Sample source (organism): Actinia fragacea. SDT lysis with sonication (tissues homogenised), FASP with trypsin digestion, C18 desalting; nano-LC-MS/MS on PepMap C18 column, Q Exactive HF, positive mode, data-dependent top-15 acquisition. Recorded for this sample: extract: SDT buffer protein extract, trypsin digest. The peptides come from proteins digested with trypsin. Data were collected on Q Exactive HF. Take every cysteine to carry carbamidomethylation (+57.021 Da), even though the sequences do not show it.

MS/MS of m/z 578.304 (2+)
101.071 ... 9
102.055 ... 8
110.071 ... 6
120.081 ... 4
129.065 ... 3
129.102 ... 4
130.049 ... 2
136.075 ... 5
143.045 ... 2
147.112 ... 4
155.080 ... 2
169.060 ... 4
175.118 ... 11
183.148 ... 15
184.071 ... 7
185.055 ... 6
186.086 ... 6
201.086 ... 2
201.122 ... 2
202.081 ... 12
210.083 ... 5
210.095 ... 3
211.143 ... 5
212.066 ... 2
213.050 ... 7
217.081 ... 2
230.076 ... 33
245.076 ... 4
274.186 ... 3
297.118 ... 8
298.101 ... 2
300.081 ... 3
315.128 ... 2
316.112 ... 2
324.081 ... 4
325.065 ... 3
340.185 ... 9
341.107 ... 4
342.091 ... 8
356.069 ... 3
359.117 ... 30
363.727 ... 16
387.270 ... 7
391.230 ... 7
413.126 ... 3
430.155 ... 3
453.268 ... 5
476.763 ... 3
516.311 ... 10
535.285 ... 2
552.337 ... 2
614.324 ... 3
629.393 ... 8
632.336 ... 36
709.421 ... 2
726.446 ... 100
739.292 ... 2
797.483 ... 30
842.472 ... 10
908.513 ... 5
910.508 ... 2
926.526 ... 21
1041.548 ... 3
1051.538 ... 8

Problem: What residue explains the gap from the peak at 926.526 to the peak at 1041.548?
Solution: The two peaks differ by 115.022; this matches aspartate (D), residue mass 115.027.

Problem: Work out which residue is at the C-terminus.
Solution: Arginine, symbol R.

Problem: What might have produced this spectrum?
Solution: NDEAPIEIVR - 0.99

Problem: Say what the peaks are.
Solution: imm. E 102.055 | y1 175.118 | int PI-CO 183.148 | int EA 201.086 | a2 202.081 | int PI 211.143 | b2-H2O 212.066 | b2-NH3 213.050 | int DE-CO 217.081 | b2 230.076 | int DE 245.076 | y2 274.186 | int DEA-H2O 298.101 | int DEA 316.112 | int PIE 340.185 | b3-H2O 341.107 | b3-NH3 342.091 | b3 359.117 | y6 2+ 363.727 | y3 387.270 | b4-NH3 413.126 | b4 430.155 | int PIEI 453.268 | y4 516.311 | int PIEIV 552.337 | y5 629.393 | y6-NH3 709.421 | y6 726.446 | y7 797.483 | y8-H2O 908.513 | y8 926.526 | y9 1041.548

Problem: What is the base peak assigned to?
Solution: Ion: y6. m/z: 726.446. Corresponds to the last 6 residues (PIEIVR), charge 1+.

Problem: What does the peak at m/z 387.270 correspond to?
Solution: m/z 387.270 represents y3, namely the last 3 residues (IVR), charge 1+.

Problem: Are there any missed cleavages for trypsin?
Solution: Missed sites: 0.